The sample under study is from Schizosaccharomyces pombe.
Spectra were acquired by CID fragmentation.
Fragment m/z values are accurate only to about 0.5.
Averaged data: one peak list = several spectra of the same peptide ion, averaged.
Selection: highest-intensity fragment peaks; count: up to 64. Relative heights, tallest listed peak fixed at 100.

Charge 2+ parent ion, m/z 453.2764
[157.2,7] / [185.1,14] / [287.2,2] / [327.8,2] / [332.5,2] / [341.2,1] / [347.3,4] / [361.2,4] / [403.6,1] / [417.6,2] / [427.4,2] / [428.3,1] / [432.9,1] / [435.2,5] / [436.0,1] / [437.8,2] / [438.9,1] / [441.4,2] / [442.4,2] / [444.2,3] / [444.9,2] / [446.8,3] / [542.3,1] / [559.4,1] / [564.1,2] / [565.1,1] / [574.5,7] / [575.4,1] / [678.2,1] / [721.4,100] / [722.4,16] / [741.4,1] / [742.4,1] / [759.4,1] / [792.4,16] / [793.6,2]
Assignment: IAFNLSIK
Assignment confidence: 0.99
Modified residues: none
Bond coverage: 4 of 7
From protein: Uncharacterized membrane protein C6F6.13c (SPAC607.08c, Q9US10)
Organism: Schizosaccharomyces pombe
Explained peaks: {"y6": 721.4, "y6 iso1": 722.4, "y7": 792.4, "b2": 185.1, "y5": 574.5, "a2": 157.2, "y3": 347.3, "y6^2": 361.2, "precursor-H2O^2": 444.2, "y7 iso1": 793.6, "y5 iso1": 575.4}